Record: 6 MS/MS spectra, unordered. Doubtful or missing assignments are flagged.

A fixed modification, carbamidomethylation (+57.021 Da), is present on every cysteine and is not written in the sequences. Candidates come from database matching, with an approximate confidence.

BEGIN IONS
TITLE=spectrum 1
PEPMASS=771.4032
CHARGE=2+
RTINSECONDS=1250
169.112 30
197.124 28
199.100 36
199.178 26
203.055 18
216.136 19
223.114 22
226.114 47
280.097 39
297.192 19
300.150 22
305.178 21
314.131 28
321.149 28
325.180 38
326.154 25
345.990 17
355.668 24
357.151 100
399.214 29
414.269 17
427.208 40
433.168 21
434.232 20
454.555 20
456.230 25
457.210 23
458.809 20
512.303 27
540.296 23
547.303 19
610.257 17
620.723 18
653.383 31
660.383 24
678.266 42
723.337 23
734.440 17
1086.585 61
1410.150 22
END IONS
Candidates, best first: {"MPQVPTDLLLETGK": "90%"}
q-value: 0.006
Assignments:
305.18 y3
314.13 int. PTD
325.18 int. PQV
357.15 b3
427.21 int. PTDL
456.23 b4
540.30 int. PTDLL
547.30 y5
653.38 int. PTDLLL
660.38 y6
1086.59 y10

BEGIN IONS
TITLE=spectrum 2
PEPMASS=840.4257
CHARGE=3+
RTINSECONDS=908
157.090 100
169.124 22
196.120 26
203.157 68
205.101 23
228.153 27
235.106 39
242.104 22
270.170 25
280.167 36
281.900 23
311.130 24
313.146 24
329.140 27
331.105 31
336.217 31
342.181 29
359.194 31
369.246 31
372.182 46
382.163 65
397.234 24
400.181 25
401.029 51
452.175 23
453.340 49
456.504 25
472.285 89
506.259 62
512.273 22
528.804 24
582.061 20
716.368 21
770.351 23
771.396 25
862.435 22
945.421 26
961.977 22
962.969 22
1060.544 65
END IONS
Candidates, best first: {"SPGSAPVTVIYYNDKRPSDIPSR": "90%"}
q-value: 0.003
Assignments:
157.09 a2
242.10 b3
311.13 b4-H2O
313.15 int. PGSA
329.14 b4
342.18 y3-NH3
359.19 y3
372.18 a5
382.16 b5-H2O
397.23 int. PVTV
400.18 b5
472.29 y4
771.40 y7
862.44 y14(2+)
1060.54 y18(2+)

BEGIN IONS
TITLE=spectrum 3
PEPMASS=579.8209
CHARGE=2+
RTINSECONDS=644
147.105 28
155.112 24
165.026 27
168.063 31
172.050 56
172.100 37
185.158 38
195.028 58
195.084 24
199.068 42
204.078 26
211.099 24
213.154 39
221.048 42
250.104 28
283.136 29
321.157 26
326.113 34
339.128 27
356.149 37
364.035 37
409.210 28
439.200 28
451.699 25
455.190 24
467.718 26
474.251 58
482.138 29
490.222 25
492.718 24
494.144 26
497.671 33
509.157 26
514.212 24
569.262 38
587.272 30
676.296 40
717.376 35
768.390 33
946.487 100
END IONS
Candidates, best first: {"VLSAADKNNVK": "90%"}
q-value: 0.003
Assignments:
185.16 a2
213.15 b2
474.25 y4
717.38 y6
946.49 y9

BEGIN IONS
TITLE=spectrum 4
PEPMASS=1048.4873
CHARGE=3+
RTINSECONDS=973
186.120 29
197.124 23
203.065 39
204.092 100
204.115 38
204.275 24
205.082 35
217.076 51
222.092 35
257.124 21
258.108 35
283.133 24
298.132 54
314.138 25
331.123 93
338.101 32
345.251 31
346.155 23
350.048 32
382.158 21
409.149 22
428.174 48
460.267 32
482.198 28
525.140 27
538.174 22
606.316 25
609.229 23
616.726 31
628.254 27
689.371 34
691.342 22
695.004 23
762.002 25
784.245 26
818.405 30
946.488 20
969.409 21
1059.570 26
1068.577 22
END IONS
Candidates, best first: {"TDNPAECYANAQEQLNQHIKETQDVVK": "90%"}
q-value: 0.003
Assignments:
217.08 b2
257.12 int. ANA
283.13 int. NPA
298.13 int. PAE
314.14 int. NAQ
331.12 b3
345.25 y3
428.17 b4
460.27 y4
482.20 b5-NH3
628.25 b6
689.37 y6
818.41 y7
946.49 y8
1059.57 y9

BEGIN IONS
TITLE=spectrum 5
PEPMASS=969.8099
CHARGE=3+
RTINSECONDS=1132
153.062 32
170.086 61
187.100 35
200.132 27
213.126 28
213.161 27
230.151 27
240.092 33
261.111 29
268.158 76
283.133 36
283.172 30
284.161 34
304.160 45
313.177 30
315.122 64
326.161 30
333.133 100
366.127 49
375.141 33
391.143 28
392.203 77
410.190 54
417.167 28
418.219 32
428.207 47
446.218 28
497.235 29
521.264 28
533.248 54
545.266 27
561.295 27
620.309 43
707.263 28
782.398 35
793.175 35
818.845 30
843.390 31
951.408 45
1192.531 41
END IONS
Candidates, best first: {"SGSTLSVPLRPYESLQLQSEDDLSGTK": "90%"}
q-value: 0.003
Assignments:
230.15 y2-H2O
315.12 b4-H2O
333.13 b4
392.20 y4
418.22 a5
428.21 b5-H2O
446.22 b5
533.25 b6
620.31 y6
951.41 y9
1192.53 y11

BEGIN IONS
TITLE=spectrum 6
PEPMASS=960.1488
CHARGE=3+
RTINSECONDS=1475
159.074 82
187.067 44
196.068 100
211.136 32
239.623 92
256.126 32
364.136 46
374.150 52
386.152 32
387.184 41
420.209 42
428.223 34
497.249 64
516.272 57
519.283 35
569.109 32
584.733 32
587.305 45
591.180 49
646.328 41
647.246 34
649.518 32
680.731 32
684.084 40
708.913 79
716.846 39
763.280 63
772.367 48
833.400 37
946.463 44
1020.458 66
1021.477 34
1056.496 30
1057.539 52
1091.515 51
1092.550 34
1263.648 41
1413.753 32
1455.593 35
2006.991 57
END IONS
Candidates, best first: {"DALSLQKGQDYLVWGLASDLWVTGSR": "60%"}
Assignments:
159.07 a2
187.07 b2
387.18 b4
420.21 y4
519.28 y5
1020.46 y9
1021.48 y9 M+1
1056.50 b10
1091.52 y10
1413.75 b13-H2O

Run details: Species of origin: Gallus gallus. Laying hens under chronic cyclic heat stress were raised at low or high stocking density and fed diets with 0, 74 or 148 g/kg germinated paddy rice in a 2 × 3 factorial design. Serum was sampled at 0, 7 and 14 weeks and analysed by shotgun proteomics to find proteins responding to density and diet. For digestion, trypsin was used.